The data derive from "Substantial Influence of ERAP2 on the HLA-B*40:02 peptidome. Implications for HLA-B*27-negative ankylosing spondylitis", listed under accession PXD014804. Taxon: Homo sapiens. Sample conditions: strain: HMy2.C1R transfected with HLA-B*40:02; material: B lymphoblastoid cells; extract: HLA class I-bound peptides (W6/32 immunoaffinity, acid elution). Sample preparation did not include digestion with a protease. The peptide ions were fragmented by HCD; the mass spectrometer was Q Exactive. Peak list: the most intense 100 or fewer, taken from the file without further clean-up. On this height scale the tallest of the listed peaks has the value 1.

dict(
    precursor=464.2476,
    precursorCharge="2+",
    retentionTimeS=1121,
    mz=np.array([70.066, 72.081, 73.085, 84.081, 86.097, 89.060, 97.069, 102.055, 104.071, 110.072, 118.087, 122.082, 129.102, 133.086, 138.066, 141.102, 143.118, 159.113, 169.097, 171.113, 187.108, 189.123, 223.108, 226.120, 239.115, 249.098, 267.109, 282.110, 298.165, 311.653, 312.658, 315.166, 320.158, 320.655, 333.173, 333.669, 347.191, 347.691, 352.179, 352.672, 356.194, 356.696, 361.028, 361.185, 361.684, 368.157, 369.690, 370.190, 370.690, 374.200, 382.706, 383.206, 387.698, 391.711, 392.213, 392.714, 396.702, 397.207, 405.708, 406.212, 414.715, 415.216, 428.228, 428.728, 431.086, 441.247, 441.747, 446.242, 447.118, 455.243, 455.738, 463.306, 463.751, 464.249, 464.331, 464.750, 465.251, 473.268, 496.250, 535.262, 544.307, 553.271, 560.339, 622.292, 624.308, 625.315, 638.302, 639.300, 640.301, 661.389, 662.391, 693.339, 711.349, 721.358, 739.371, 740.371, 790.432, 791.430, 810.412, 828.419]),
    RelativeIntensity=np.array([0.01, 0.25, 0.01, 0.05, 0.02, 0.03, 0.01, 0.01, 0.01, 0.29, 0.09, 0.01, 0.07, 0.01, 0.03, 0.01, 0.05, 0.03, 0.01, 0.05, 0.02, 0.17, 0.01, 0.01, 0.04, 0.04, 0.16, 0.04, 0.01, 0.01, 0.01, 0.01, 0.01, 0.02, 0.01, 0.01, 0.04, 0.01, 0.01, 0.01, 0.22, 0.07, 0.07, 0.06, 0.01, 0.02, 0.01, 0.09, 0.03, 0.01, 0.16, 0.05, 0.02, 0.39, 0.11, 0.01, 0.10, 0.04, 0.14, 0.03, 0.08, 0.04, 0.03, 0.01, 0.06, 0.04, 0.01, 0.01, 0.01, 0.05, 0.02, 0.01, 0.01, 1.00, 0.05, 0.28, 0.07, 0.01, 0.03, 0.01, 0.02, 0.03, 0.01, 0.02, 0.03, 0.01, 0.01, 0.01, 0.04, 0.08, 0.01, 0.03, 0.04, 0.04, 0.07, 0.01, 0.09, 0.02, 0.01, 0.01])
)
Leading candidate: HETKGSVAV (0.99)
Chemical formula: C39H66N12O14
Theoretical neutral mass: 926.4821 Da
Intensity explained: 63%
Source protein: Probable RNA-binding protein 19 (RBM19, Q9Y4C8)
Position in protein: 542-550
Observed mass: 926.481 Da
Peaks accounted for: 118.087 -> y1 +V; 189.123 -> y2 +A; 560.339 -> y6; 661.389 -> y7 +T; 790.432 -> y8 +E; 267.109 -> b2 +HE; 368.157 -> b3 +T; 496.250 -> b4 +K; 553.271 -> b5 +G; 640.301 -> b6 +S; 320.655 -> b6^2; 739.371 -> b7 +V; 370.190 -> b7^2; 810.412 -> b8 +A; 405.708 -> b8^2; 171.113 -> y2-H2O; 249.098 -> b2-H2O; 535.262 -> b5-H2O; 622.292 -> b6-H2O; 311.653 -> b6-H2O^2; 721.358 -> b7-H2O; 361.185 -> b7-H2O^2; 396.702 -> b8-H2O^2; 239.115 -> a2; 455.243 -> parent-H2O^2; 455.738 -> parent-NH3^2; 464.249 -> parent^2; 159.113 -> internal SV-CO; 169.097 -> internal SV-H2O; 187.108 -> internal SV; 315.166 -> internal GSVA; 72.081 -> immonium V; 84.081 -> immonium K-NH3; 102.055 -> immonium E; 110.072 -> immonium H; 73.085 -> immonium V iso1; 361.684 -> b7-H2O^2 iso1; 370.690 -> b7^2 iso1; 397.207 -> b8-H2O^2 iso1; 406.212 -> b8^2 iso1; 464.750 -> parent^2 iso1; 465.251 -> parent^2 iso2; 662.391 -> y7 iso1; 740.371 -> b7 iso1; 791.430 -> y8 iso1